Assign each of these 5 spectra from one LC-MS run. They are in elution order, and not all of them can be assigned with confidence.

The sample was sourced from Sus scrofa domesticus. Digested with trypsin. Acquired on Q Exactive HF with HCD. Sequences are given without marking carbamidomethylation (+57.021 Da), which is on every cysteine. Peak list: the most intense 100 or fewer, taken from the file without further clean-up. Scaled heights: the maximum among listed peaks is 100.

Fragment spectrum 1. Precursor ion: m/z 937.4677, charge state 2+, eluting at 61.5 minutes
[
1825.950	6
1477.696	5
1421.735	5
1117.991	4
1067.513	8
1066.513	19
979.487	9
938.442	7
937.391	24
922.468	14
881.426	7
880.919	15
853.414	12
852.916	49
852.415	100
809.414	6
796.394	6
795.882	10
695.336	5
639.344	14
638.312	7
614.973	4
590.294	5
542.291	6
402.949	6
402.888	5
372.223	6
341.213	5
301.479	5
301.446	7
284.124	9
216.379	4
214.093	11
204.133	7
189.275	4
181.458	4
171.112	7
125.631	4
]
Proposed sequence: IGP[+15.9949]P[+15.9949]GPSGISGP[+15.9949]P[+15.9949]GPP[+15.9949]GPAGK (0.65); or IGPP[+15.9949]GP[+15.9949]SGISGP[+15.9949]P[+15.9949]GPP[+15.9949]GPAGK (0.05); or other (0.30)
Same sequence; the site is what is uncertain.
Measured neutral mass: 1872.921 Da
Annotated peaks (first sequence):
mz,ion
852.415,y19^2
852.916,y19^2 iso1
1066.513,y12
880.919,y20^2
639.344,y7
922.468,y10
853.414,y19^2 iso2
795.882,y18^2
979.487,y11
284.124,int(GP[+15.9949]P[+15.9949])
1067.513,y12 iso1
881.426,y20^2 iso1
204.133,y2
171.112,b2
638.312,b7
809.414,y9
372.223,y4
542.291,y6
695.336,b8
590.294,y13^2

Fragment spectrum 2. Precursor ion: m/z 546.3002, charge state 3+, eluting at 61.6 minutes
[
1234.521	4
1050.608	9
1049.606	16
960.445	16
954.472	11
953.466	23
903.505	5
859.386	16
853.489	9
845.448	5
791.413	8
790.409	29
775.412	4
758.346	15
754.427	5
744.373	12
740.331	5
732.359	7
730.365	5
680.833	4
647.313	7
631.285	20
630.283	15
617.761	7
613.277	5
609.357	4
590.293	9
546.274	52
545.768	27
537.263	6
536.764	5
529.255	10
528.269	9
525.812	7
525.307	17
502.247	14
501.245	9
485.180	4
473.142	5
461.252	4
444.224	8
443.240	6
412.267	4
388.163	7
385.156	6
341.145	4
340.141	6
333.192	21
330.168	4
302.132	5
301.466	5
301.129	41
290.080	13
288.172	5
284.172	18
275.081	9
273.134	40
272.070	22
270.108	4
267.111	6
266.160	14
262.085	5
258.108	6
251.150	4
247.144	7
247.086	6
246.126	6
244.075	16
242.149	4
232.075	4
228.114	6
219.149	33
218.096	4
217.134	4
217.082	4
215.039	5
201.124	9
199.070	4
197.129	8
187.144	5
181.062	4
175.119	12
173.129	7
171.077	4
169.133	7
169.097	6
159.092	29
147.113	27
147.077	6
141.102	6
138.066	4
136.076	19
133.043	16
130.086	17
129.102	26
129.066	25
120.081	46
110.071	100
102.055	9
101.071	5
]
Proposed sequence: FVGDPAPVVNDIHKK via the M+1 peak (0.75); or other (0.25)
Measured neutral mass: 1635.879 Da (M+1 peak)
Annotated peaks:
mz,ion
110.071,H immonium
120.081,F immonium
219.149,a2
147.113,y1
129.102,y1-H2O
525.307,y9^2
130.086,y1-NH3
1049.606,y9
1050.608,y9 iso1
853.489,y7
525.812,y9^2 iso1
247.144,b2
754.427,y6
341.145,int(GDPA)
270.108,int(GDP)
609.357,y11^2
412.267,y3

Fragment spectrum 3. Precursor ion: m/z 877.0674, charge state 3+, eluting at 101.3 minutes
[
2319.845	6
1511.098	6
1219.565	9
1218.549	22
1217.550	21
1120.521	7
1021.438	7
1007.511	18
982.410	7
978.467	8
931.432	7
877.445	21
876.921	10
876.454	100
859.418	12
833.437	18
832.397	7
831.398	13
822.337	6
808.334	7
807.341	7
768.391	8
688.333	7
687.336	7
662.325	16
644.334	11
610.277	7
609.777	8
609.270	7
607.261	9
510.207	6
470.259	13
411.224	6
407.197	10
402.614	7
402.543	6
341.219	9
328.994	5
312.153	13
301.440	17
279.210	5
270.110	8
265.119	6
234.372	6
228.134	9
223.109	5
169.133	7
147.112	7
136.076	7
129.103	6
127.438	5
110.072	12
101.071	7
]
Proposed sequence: AHDWVEEDQTVVPVDVAEESEDK via the M+3 peak (0.90)
Molecular formula: C112H168N28O45; Share of listed intensity explained: 23%; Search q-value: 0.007; Measured neutral mass: 2628.180 Da (M+3 peak)
Annotated peaks:
mz,ion
1218.549,y11 iso1
1217.550,y11
110.072,H immonium
607.261,y5
147.112,y1
1021.438,y9
807.341,y7
101.071,Q immonium
1120.521,y10
609.270,b5
610.277,b5 iso1
982.410,b8
129.103,y1-H2O
510.207,b4

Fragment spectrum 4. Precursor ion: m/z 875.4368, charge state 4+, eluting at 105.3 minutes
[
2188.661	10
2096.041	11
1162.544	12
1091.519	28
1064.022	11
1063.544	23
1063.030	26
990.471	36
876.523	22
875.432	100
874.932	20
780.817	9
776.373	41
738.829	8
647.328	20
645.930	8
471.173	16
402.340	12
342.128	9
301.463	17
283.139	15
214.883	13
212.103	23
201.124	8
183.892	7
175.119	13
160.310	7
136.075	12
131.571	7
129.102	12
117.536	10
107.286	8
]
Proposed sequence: EGLNSVIKPTQYKPVPDEEPNATDVEETLER via the M+1 peak (0.55); or other (0.45)
Measured neutral mass: 3497.718 Da (M+1 peak)
Annotated peaks:
mz,ion
776.373,y6
990.471,y8
1091.519,y9
1063.030,b19^2
212.103,int(PN)
647.328,y5
283.139,int(PNA)
175.119,y1
136.075,Y immonium
1162.544,y10
342.128,int(PDE)

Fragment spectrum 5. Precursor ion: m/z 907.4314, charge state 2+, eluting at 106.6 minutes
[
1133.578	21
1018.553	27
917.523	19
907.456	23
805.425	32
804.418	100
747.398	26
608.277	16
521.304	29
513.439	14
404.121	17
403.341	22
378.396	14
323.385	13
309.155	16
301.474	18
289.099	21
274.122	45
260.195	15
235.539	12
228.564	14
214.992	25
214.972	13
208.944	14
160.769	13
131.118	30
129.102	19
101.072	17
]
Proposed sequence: LCQDYDTIGPEGGFLK via the M+1 peak (0.99)
Molecular formula: C80H121N19O27S; Share of listed intensity explained: 51%; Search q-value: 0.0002; Measured neutral mass: 1812.848 Da (M+1 peak)
Annotated peaks:
mz,ion
804.418,y8
274.122,b2
805.425,y8 iso1
521.304,y5
1018.553,y10
747.398,y7
1133.578,y11
129.102,y1-H2O
404.121,int(CQD)
260.195,y2